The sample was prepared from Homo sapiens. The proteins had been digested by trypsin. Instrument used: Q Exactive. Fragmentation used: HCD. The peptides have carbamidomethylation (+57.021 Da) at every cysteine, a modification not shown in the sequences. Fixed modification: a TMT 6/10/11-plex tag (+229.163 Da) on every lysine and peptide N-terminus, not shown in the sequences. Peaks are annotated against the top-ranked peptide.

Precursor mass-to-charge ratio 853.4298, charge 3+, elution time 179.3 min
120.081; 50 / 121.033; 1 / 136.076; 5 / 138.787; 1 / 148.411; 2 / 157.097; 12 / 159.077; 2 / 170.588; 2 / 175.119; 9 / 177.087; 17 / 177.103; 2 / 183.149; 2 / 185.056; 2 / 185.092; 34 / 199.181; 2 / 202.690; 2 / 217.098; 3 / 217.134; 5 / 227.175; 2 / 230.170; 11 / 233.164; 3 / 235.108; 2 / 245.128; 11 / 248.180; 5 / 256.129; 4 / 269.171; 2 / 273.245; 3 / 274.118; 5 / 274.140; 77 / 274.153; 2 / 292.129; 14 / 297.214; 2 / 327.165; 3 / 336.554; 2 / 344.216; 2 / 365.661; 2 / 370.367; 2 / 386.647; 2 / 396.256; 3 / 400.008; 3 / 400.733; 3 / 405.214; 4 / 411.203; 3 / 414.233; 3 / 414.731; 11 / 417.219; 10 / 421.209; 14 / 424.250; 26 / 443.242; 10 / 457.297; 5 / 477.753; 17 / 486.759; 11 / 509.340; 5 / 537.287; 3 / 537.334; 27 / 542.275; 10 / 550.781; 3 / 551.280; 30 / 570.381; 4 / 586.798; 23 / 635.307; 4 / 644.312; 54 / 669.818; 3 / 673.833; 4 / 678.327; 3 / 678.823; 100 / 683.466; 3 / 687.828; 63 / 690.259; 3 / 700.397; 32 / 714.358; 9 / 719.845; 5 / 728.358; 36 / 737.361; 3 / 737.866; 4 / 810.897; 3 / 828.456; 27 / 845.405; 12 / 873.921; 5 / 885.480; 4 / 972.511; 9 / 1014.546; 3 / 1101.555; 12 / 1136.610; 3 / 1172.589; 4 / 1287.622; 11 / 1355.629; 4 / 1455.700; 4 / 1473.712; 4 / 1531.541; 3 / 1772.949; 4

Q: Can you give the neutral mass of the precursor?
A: 2557.268 Da, the result of (m/z minus 1.00728) times 3.

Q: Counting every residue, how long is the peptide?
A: Peptide length = 22 residues.

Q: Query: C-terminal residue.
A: Residue: alanine (A).

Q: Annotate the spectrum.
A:
m/z 177.087: y2
m/z 274.140: y3
m/z 421.209: y4
m/z 424.250: b2
m/z 537.334: b3
m/z 269.171: b3^2+
m/z 700.397: b4
m/z 828.456: b5
m/z 414.731: b5^2+
m/z 885.480: b6
m/z 443.242: b6^2+
m/z 972.511: b7
m/z 486.759: b7^2+
m/z 1101.555: b8
m/z 551.280: b8^2+
m/z 1172.589: b9
m/z 586.798: b9^2+
m/z 1287.622: b10
m/z 644.312: b10^2+
m/z 687.828: b11^2+
m/z 1473.712: b12
m/z 737.361: b12^2+
m/z 810.897: b13^2+
m/z 159.077: y2-H2O
m/z 256.129: y3-H2O
m/z 477.753: b7-H2O^2+
m/z 542.275: b8-H2O^2+
m/z 635.307: b10-H2O^2+
m/z 678.823: b11-H2O^2+
m/z 1455.700: b12-H2O
m/z 728.358: b12-H2O^2+
m/z 845.405: b14-H2O^2+
m/z 873.921: b15-H2O^2+
m/z 396.256: a2
m/z 509.340: a3
m/z 157.097: PS-CO internal
m/z 185.092: PS internal
m/z 199.181: LI-CO internal
m/z 217.098: FS-H2O internal
m/z 217.134: FP-CO internal
m/z 227.175: LI internal
m/z 235.108: FS internal
m/z 245.128: FP internal
m/z 292.129: YQ internal
m/z 405.214: IYQ internal
m/z 120.081: immonium F
m/z 136.076: immonium Y
m/z 230.170: whole tag
m/z 737.866: b12^2+ M+1

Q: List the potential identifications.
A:
1. GHIYQGSEADSVFSGFLIFPSA, very strong, 99%

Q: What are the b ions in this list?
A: b2, b3, b4, b5, b6, b7, b8, b9, b10, b11, b12 and b13.